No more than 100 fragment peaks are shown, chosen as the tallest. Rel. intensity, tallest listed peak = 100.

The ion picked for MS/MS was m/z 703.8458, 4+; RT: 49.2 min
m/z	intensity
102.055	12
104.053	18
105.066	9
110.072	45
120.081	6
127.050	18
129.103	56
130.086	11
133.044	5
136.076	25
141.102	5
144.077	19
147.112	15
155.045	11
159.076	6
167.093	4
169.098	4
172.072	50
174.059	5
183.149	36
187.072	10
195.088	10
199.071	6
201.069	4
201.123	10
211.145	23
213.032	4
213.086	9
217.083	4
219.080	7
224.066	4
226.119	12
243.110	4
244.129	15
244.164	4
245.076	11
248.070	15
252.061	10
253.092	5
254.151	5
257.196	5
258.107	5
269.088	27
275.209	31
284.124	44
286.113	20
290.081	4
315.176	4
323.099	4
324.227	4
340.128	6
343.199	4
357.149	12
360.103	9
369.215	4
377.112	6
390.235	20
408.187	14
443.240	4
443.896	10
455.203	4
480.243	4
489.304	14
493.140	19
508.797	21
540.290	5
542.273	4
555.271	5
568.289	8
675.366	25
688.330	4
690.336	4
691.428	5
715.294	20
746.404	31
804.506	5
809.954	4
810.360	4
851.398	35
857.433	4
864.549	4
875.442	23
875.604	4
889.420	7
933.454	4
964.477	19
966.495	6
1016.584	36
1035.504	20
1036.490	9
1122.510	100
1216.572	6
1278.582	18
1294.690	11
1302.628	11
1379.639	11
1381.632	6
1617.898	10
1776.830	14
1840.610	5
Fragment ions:
102.055,imm E
110.072,imm H
129.103,y1-H2O
130.086,y1-NH3
133.044,imm C(cam)
136.076,imm Y
141.102,internal-PA-CO
144.077,a2
147.112,y1
155.045,b2-NH3
159.076,internal-TG
167.093,internal-GH-CO
169.098,internal-PA
172.072,b2
183.149,internal-PL-CO
187.072,internal-AD
195.088,internal-GH
211.145,internal-PL
243.110,internal-GNA
244.129,internal-DK
248.070,internal-SC(cam)
257.196,y2-H2O
258.107,internal-EAG
269.088,b3-NH3
275.209,y2
284.124,internal-PAD
286.113,b3
290.081,internal-C(cam)E
340.128,b4-NH3
343.199,internal-VDK
357.149,b4
377.112,internal-SC(cam)E
390.235,y3
455.203,internal-YGHP
489.304,y4
675.366,y6
690.336,y13++
746.404,y7
810.360,b8-NH3
857.433,y8-H2O
875.442,y8
889.420,b26+++
1122.510,y10
1278.582,y12
1302.628,b13-H2O
1379.639,y13
Hits:
  NGNALYGHPLPADITGVSC(cam)EAGEVDKK: 99%
Modifications: carbamidomethylation on C19
Theoretical neutral mass: 2811.3498 Da
Precursor error: +1.5 ppm
Bond coverage: 13 of 26
Likely interfering peptide: MDEDPILYDPDIYKRPK (3+), giving y2 244.164, y5 691.428, y6 804.506, y8 1016.584, y13 1617.898

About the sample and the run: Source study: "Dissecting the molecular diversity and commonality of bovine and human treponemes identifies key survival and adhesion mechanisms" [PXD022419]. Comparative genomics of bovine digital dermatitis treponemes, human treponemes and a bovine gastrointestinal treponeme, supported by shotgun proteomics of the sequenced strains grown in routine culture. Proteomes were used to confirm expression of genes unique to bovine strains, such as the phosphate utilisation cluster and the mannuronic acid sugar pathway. Recorded for this sample: material: cell pellet. Protease used: trypsin. Measurements were performed with Q Exactive as the instrument.